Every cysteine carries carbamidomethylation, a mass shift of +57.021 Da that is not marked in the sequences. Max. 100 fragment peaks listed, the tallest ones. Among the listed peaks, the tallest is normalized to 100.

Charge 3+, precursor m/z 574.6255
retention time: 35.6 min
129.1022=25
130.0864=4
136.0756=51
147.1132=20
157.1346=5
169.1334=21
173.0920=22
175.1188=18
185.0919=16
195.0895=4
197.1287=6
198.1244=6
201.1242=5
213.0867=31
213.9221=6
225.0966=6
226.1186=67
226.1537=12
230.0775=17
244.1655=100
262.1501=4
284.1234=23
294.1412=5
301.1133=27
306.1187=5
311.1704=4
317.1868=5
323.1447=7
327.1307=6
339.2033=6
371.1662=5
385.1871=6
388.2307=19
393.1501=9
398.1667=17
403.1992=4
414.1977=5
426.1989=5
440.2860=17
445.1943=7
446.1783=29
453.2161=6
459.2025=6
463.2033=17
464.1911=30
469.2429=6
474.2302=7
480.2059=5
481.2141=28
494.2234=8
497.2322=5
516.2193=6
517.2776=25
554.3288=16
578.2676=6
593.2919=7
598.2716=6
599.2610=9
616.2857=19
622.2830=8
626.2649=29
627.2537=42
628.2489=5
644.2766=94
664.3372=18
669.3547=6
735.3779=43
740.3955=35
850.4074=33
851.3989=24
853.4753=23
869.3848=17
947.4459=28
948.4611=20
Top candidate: QGHSAYPQIADNPVPK
Conf.: 0.65
Alternative assignments: QGHSAYPQLADNPVPK (prob. 0.35)
Assigned peaks, assuming the first:
129.10	y1-H2O
130.09	y1-NH3
136.08	Imm-Y
147.11	y1
169.13	int. PV-CO
197.13	int. PV
198.12	int. PQ-CO
225.10	int. HS
226.12	int. PQ
226.15	y2-H2O
230.08	int. DN
244.17	y2
301.11	int. ADN
306.12	b3-NH3
311.17	int. NPV
323.14	b3
327.13	int. DNP
339.20	int. PQI
371.17	b7²⁺
393.15	b4-NH3
398.17	int. ADNP
414.20	int. IADN
426.20	int. DNPV
440.29	y4
453.22	a5
463.20	b5-H2O
464.19	b5-NH3
481.21	b5
554.33	y5
616.29	a6
626.26	b6-H2O
627.25	b6-NH3
644.28	b6
669.35	y6
740.40	y7
853.48	y8
869.38	b8

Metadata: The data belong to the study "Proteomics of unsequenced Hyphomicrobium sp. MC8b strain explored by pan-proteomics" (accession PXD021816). Species of origin: Hyphomicrobium sp. MC8b. Recorded for this sample: strain: MC8b; material: cells; medium: mineral minimal medium; time: exponential phase; genome: PRJEB40967. The peptides come from proteins digested with trypsin. Mass spectrometer used: Q Exactive HF.